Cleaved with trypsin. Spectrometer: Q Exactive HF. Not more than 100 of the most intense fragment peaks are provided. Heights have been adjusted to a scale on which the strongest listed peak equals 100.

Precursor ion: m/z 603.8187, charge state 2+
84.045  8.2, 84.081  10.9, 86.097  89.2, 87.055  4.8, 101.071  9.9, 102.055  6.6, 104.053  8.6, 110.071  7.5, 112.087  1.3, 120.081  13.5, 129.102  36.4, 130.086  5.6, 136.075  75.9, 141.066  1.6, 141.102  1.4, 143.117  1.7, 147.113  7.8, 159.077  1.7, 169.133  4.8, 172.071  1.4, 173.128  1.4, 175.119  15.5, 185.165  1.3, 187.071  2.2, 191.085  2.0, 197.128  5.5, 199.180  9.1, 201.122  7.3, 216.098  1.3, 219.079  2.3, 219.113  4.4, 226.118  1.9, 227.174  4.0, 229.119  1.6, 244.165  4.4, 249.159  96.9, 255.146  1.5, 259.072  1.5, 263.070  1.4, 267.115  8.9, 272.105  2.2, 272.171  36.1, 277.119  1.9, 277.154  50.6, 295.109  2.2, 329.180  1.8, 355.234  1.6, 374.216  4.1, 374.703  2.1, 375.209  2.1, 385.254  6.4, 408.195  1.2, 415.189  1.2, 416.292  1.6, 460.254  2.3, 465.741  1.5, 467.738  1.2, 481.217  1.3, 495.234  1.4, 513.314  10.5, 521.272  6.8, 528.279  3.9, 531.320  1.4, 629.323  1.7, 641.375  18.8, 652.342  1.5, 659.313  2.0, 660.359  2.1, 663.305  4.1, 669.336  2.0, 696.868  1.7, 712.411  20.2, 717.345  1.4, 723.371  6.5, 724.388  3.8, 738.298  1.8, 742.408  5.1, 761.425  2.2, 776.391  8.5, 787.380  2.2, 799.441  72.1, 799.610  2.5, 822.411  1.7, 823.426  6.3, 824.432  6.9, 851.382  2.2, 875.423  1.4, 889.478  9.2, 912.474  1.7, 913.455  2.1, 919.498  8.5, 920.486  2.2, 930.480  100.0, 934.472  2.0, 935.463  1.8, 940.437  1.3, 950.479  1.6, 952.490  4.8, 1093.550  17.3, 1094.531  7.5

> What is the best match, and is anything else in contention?
IYMSAQQIPR (0.99)

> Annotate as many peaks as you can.
175.119 = y1, 272.171 = y2, 385.254 = y3, 513.314 = y4, 641.375 = y5, 712.411 = y6, 799.441 = y7, 930.480 = y8, 465.741 = y8++, 1093.550 = y9, 277.154 = b2, 408.195 = b3, 935.463 = b8, 255.146 = y2-NH3, 912.474 = y8-H2O, 913.455 = y8-NH3, 249.159 = a2, 141.066 = internal SA-H2O, 159.077 = internal SA, 191.085 = internal MS-CO, 219.079 = internal MS, 267.115 = internal YM-CO, 295.109 = internal YM, 415.189 = internal SAQQ, 84.045 = imm(Q-NH3), 86.097 = imm(L/I), 101.071 = imm(Q), 104.053 = imm(M), 112.087 = imm(R-NH3), 136.075 = imm(Y)
Probable second peptide in the scan: ADVKGGTLIQYEDKLR/3 at m/z 602.66, with 187.071 = b2, 528.279 = b6, 531.320 = y4, 629.323 = b7, 742.408 = b8, 823.426 = y6